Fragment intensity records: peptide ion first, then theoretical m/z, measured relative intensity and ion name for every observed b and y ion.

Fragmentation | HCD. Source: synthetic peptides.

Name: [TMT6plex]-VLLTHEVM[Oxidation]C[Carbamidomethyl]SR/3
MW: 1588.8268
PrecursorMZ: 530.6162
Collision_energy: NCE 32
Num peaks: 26
175.1190 14 y1
262.1510 4 y2
285.1122 2 y4++
329.2386 14 b1
334.6464 1 y5++
397.2603 54 b5++
422.1816 12 y3
442.3227 30 b2
461.7816 88 b6++
467.6971 26 y7++
511.3158 18 b7++
518.2209 5 y8++
555.4067 51 b3
569.2170 21 y4
574.7630 1 y9++
584.8335 6 b8++
631.3050 2 y10++
656.4544 100 b4
664.8488 1 b9++
668.2855 37 y5
708.3649 3 b10++
793.5134 5 b5
797.3281 41 y6
922.5559 1 b6
934.3870 6 y7
1035.4346 2 y8

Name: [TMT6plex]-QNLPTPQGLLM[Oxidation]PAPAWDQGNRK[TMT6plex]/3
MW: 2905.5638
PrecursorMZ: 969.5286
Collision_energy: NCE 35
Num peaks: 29
352.2242 1 y4++
358.2288 23 b1
376.2757 19 y1
416.2535 49 y5++
472.2717 59 b2
473.7670 3 y6++
532.3768 2 y2
585.3558 95 b3
650.8516 34 y9++
682.4086 6 b4
703.4412 5 y4
734.8965 42 y11++
783.4562 100 b5
808.4142 4 y12++
831.4998 34 y5
921.4983 2 y14++
946.5267 9 y6
1008.5676 13 b7
1062.5647 6 y17++
1065.5890 31 b8
1132.6061 8 y7
1161.6150 6 y19++
1178.6731 22 b9
1203.6432 4 y8
1291.7572 15 b10
1300.6959 52 y9
1371.7330 8 y10
1438.7926 3 b11
1468.7858 48 y11

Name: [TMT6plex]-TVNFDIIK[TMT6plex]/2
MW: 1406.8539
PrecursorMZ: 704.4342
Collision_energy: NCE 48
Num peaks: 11
331.2179 100 b1
376.2757 54 y1
430.2863 30 b2
489.3598 21 y2
544.3292 33 b3
602.4438 10 y3
691.3976 7 b4
717.4708 3 y4
806.4246 54 b5
864.5392 2 y5
919.5087 3 b6

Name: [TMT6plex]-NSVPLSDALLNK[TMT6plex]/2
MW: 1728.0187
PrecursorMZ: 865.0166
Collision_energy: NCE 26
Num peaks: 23
344.2131 11 b1
376.2757 11 y1
431.2452 22 b2
490.3187 15 y2
530.3136 100 b3
600.3635 3 y9++
603.4027 11 y3
627.3663 1 b4
716.4868 5 y4
740.4504 7 b5
787.5239 30 y5
827.4824 4 b6
902.5508 6 y6
942.5094 23 b7
989.5829 8 y7
1013.5465 3 b8
1102.6670 2 y8
1126.6306 6 b9
1199.7197 78 y9
1239.7146 6 b10
1298.7881 5 y10
1353.7576 3 b11
1385.8202 5 y11

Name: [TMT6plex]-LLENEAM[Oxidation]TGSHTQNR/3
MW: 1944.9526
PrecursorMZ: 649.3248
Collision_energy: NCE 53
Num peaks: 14
175.1190 25 y1
289.1619 8 y2
343.2543 100 b1
400.1939 8 y7++
417.2205 11 y3
456.3383 69 b2
518.2681 25 y4
585.3809 59 b3
655.3270 4 y5
699.4238 41 b4
742.3591 3 y6
799.3806 8 y7
828.4664 14 b5
899.5035 3 b6

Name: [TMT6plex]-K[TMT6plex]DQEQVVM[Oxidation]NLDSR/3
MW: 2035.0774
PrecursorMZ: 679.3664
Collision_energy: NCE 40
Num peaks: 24
175.1190 19 y1
262.1510 100 y2
294.2177 3 b1++
351.7312 54 b2++
377.1779 3 y3
415.7604 9 b3++
480.2817 27 b4++
490.2620 1 y4
544.3110 74 b5++
587.4281 1 b1
593.8452 38 b6++
604.3049 6 y5
643.3795 21 b7++
702.4550 6 b2
716.8972 1 b8++
751.3403 1 y6
773.9186 2 b9++
830.5136 2 b3
887.9741 1 b11++
931.4901 4 b12++
959.5562 6 b4
1087.6147 8 b5
1186.6832 5 b6
1285.7516 2 b7

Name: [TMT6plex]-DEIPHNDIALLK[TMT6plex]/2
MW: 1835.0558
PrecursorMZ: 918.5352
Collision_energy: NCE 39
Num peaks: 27
345.1971 22 b1
376.2757 27 y1
468.2429 3 b6++
474.2397 100 b2
489.3598 18 y2
525.7563 12 b7++
576.8505 4 y8++
582.2983 3 b8++
587.3238 47 b3
602.4438 16 y3
617.8169 6 b9++
625.3770 6 y9++
673.4810 20 y4
684.3766 4 b4
786.5651 12 y5
821.4355 5 b5
901.5920 7 y6
935.4784 3 b6
1015.6349 13 y7
1050.5054 10 b7
1152.6938 5 y8
1163.5895 3 b8
1234.6266 3 b9
1249.7466 23 y9
1347.7106 3 b10
1362.8307 2 y10
1460.7947 1 b11

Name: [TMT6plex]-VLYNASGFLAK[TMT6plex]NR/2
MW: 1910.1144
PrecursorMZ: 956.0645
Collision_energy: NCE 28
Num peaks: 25
175.1190 37 y1
289.1619 6 y2
329.2386 100 b1
442.3227 61 b2
596.8536 7 y9++
605.3860 38 b3
646.4198 6 y3
717.4569 13 y4
719.4290 29 b4
735.4067 6 y11++
790.4661 22 b5
791.9488 9 y12++
830.5410 7 y5
869.0086 12 b12++
877.4981 25 b6
934.5195 18 b7
1034.6309 16 y7
1081.5880 7 b8
1121.6628 27 y8
1192.7000 25 y9
1194.6720 14 b9
1306.7429 41 y10
1469.8063 43 y11
1582.8903 51 y12
1737.0100 20 b12

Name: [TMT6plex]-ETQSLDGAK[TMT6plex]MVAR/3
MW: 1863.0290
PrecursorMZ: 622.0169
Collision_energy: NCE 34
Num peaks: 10
175.1190 15 y1
359.2128 8 b1
481.2943 100 y7++
675.3511 8 b4
694.8929 8 b9++
753.4190 8 y12++
760.4131 8 b10++
809.9474 8 b11++
845.4659 15 b12++
903.4621 31 b6

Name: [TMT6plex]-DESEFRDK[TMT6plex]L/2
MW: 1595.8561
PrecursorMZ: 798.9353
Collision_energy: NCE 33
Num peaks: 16
345.1971 16 b1
454.2818 12 y5++
474.2397 12 b2
489.3598 41 y2
554.7590 10 b7++
561.2718 4 b3
562.3191 17 y7++
604.3867 8 y3
626.8404 100 y8++
690.3144 20 b4
733.3880 21 b8++
907.5563 17 y5
993.4839 4 b6
1108.5109 23 b7
1123.6309 7 y7
1252.6735 8 y8

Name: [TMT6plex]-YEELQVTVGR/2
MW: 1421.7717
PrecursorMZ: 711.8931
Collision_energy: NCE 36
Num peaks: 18
175.1190 48 y1
232.1404 16 y2
331.2088 11 y3
393.2336 34 b1
432.2565 19 y4
522.2761 38 b2
531.3250 13 y5
651.3187 71 b3
659.3835 14 y6
764.4028 52 b4
772.4676 46 y7
892.4614 100 b5
901.5101 35 y8
991.5298 38 b6
1030.5527 52 y9
1092.5775 27 b7
1191.6459 3 b8
1248.6674 25 b9

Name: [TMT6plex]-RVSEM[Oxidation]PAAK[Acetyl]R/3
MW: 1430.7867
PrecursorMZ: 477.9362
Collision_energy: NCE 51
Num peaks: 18
175.1190 100 y1
193.6393 34 b1++
243.1735 7 b2++
286.6895 25 b3++
292.6794 9 y5++
345.2245 13 y2
351.2108 57 b4++
386.2713 15 b1
416.2616 37 y3
424.7285 11 b5++
473.2549 2 b6++
487.2987 65 y4
508.7735 2 b7++
544.2920 3 b8++
572.3718 10 b3
584.3515 72 y5
701.4144 15 b4
848.4498 2 b5

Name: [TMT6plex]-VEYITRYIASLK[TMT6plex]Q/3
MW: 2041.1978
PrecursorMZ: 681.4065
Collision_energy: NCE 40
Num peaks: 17
147.0764 14 y1
329.2386 56 b1
458.2812 75 b2
496.2923 39 b6++
504.3343 59 y2
617.4184 33 y3
621.3445 100 b3
634.3660 11 b8++
704.4504 70 y4
713.4006 19 b10++
734.4286 77 b4
775.4875 80 y5
792.9692 28 y11++
835.4763 17 b5
857.4905 41 y12++
888.5716 25 y6
1051.6349 19 y7